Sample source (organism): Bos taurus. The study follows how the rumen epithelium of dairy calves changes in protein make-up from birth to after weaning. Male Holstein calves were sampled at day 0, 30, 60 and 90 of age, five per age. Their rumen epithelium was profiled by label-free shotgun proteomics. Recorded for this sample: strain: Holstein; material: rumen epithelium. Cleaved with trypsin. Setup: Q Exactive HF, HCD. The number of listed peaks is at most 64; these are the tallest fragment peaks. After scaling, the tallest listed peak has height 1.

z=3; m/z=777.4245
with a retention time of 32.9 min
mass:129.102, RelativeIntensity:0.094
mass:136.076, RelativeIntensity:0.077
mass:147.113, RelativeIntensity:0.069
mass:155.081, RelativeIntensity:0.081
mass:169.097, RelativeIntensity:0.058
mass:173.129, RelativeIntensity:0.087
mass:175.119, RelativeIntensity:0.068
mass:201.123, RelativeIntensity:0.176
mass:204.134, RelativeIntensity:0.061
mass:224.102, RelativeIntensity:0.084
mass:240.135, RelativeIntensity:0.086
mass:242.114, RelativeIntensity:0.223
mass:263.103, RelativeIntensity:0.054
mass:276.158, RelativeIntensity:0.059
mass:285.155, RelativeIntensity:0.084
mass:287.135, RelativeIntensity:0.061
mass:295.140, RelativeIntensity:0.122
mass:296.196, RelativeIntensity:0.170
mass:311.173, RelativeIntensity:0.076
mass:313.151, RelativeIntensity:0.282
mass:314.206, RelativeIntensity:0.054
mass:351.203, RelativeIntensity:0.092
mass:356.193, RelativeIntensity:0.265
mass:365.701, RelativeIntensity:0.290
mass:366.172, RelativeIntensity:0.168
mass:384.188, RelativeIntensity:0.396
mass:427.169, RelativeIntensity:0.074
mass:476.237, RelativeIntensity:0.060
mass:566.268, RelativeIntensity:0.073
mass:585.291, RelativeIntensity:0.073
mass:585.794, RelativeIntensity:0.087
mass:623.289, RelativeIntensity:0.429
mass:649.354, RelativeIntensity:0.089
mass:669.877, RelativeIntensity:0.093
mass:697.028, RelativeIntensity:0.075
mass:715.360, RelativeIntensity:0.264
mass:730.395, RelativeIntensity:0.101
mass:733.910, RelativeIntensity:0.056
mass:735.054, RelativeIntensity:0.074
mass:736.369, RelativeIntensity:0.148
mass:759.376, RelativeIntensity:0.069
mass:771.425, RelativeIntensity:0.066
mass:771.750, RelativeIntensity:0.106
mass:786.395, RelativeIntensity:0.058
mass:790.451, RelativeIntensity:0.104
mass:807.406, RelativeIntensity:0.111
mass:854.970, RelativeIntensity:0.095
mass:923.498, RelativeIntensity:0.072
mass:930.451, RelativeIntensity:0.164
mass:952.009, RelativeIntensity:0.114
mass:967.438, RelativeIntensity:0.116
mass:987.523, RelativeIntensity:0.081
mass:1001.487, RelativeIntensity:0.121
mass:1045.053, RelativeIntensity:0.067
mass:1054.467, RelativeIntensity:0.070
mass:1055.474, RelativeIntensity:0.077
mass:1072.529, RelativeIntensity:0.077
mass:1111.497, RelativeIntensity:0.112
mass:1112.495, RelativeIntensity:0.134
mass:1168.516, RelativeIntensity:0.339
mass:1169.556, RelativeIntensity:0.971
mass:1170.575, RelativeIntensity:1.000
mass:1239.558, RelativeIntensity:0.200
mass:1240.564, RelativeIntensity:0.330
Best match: KLDAGHELQPLAIVDQRPSSR - very likely
Monoisotopic mass: 2329.2502 Da | Error: +0.6 ppm | Explained intensity: 14% | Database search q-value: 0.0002 | Precursor neutral mass: 2329.252 Da
Identified fragments:
y6 2+ 365.701
y17 2+ 952.009
p-NH3 3+ 771.750
y14 2+ 790.451
y6 730.395
y15 2+ 854.970
y12 2+ 669.877
y18 2+ 987.523
y19 3+ 697.028
y16 2+ 923.498
y1 175.119
p-H2O 3+ 771.425
y13 2+ 733.910
Likely co-fragmented peptide: ISIAGGSC[Carbamidomethyl]AIGGGYGGR (2+), giving b2 201.123, b3 314.206, y6 566.268, y7 623.289, y8 736.369, y9 807.406, y10 967.438, y11 1054.467, y12 1111.497, y13 1168.516, y14 1239.558